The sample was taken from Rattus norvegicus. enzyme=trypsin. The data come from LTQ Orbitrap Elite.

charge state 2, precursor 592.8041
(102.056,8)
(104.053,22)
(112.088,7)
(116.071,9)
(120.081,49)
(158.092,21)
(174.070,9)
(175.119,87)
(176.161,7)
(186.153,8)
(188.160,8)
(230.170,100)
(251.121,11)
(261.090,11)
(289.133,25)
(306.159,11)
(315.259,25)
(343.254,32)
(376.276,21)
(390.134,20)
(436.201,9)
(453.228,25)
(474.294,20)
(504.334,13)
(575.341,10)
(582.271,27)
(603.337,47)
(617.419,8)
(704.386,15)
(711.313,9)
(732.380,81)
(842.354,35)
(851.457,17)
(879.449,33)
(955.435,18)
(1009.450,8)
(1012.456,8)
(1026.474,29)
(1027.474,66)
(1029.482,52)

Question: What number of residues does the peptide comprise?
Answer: The peptide has 7 residues.

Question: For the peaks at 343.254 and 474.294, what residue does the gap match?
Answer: The residue matching the gap of 131.040 is methionine (M), residue mass 131.040.

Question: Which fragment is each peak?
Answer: y1 +R at 175.12, y2 +M at 306.16, y3 +F at 453.23, y4 +E at 582.27, y5 +E at 711.31, y6 +M at 842.35, b1 +[+229.1629]-I at 343.25, b2 +M at 474.29, b3 +E at 603.34, b4 +E at 732.38, b5 +F at 879.45, y1-17 at 158.09, y2-17 at 289.13, y3-17 at 436.20, a1 at 315.26, a3 at 575.34, a4 at 704.39, a5 at 851.46, int ME at 261.09, int MEE at 390.13, imm. E at 102.06, imm. M at 104.05, imm. R-17 at 112.09, imm. F at 120.08, cleaved tag at 230.17

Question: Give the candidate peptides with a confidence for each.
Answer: [+229.1629]-IMEEFMR
Probability correct: 0.99
Other contenders: none

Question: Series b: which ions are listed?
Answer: b1, b2, b3, b4 and b5.

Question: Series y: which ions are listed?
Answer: y1, y2, y3, y4, y5 and y6.